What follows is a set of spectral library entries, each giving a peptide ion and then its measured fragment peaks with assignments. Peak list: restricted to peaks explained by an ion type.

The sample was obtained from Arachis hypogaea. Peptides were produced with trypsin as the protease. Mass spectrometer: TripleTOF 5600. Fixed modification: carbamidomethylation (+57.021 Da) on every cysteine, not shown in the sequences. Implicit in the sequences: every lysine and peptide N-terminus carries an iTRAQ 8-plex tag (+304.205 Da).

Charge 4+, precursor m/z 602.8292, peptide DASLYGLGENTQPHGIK
110.0695 26 H immonium
136.0739 100 Y immonium
420.2406 62 b1
451.3167 71 y1
491.2787 30 b2
550.3126 21 a3
560.2938 42 b3-H2O
578.3213 44 b3
621.4296 26 y3
663.4047 22 a4
691.3989 63 b4
855.5500 33 y5
911.4869 21 b6
1384.7590 21 y10
Certainty: 99%

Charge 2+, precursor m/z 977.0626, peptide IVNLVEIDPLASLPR
175.1158 2 y1
272.1725 2 y2
305.2136 3 intact tag
390.2940 2 a1
418.2926 17 b1
517.3639 6 b2
631.4063 5 b3
716.4946 2 a4
744.4962 3 b4
753.4639 45 y7
843.5635 3 b5
868.4968 2 y8
972.6096 3 b6
1110.5935 2 y10
1200.7107 5 b8
1209.6866 4 y11
1322.7527 2 y12
1436.8348 5 y13
1953.1818 100 parent
Certainty: 99%